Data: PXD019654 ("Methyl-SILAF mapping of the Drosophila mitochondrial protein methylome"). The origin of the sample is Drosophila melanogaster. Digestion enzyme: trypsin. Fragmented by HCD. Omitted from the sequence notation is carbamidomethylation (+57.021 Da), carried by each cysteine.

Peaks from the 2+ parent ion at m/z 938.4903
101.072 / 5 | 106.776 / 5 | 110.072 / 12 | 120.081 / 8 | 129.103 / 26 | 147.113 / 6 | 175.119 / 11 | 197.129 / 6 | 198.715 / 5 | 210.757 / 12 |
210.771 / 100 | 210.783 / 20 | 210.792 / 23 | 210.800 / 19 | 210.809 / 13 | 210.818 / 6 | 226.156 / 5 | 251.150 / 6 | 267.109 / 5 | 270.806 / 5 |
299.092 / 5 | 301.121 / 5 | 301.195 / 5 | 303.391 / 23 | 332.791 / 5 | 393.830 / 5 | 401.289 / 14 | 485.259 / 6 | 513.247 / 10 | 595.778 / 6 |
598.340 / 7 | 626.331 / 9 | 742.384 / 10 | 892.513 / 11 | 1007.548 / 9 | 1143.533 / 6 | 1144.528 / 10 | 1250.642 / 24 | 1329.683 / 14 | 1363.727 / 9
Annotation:
y1: 175.119
y3: 401.289
y8: 1007.548
y10: 1250.642
y11: 1363.727
b4: 513.247
b5: 626.331
y12-NH3++: 742.384
a5: 598.340
immonium H: 110.072
immonium F: 120.081
Sequences that fit:
#1 VFEHLNESKEFDLLR, 90%
PTMs: none; Molecular formula: C85H130N22O26; Monoisotopic mass: 1874.9527 Da; Error: +7.1 ppm; Cleavages seen: 5 of 14; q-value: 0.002; Source protein: GH07821p (mRpS22, Q9VAY9); Residues: 223-237; Observed mass: 1874.966 Da